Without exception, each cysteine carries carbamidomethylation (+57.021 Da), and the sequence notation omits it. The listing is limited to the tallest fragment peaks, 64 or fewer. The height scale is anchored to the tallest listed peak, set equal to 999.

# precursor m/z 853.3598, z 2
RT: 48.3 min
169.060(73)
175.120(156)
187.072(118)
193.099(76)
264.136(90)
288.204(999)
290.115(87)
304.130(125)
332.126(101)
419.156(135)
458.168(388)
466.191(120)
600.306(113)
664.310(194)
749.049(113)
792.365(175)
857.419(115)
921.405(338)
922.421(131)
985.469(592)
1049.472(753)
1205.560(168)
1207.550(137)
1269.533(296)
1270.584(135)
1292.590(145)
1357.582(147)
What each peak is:
b(2)-H2O 169.060
y(1) 175.120
b(2) 187.072
y(2) 288.204
b(3)-H2O 332.126
b(4)-H2O 419.156
y(6) 664.310
y(7) 792.365
y(8)-CH4SO 857.419
y(8) 921.405
y(10)-CH4SO 985.469
y(10) 1049.472
y(12)-CH4SO 1205.560
y(12) 1269.533
y(13)-CH4SO 1292.590
Ranking:
  EGYSGYGAEQGM[Oxidation]GDLR | 0.99
Elemental formula: C70H104N20O28S
Monoisotopic mass: 1704.7050 Da
Error: +0.0 ppm
Explained intensity: 72%
Backbone bonds with an ion: 8 of 15

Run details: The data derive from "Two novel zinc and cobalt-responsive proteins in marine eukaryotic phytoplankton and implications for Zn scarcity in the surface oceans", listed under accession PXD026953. Digestion enzyme: trypsin. The instrument was Q Exactive.